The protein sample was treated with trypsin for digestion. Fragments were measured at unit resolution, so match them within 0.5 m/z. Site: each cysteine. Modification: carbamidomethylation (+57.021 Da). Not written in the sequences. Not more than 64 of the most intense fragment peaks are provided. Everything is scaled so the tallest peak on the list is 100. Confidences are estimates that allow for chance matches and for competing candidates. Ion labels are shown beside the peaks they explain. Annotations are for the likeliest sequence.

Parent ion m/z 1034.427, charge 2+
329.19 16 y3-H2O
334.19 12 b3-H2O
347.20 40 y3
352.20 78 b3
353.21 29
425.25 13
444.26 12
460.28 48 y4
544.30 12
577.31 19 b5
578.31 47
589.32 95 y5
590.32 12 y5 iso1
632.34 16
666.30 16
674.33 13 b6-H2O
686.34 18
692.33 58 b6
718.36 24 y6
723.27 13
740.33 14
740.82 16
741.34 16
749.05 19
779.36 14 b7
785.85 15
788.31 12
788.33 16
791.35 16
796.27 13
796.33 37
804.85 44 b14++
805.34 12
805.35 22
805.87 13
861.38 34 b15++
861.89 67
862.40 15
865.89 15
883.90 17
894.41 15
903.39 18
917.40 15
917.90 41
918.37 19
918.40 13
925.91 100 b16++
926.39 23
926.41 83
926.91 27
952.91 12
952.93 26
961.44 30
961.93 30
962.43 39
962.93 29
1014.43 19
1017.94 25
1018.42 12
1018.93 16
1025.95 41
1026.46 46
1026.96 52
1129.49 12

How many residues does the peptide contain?
Number of residues: 18.

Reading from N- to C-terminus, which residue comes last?
That is glutamine (Q).

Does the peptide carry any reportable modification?
No modifications to list.

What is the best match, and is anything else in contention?
HDVPQDSNDNNNEELEAQ
Probability correct: 0.99

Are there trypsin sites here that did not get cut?
Missed sites: 0.

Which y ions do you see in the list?
y3, y4, y5 and y6.

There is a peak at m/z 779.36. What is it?
Peak at m/z 779.36, assigned b7: the first 7 residues (HDVPQDS), charge 1+.

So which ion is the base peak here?
The annotation at m/z 925.91 is b16++, which stands for the first 16 residues (HDVPQDSNDNNNEELE), charge 2+.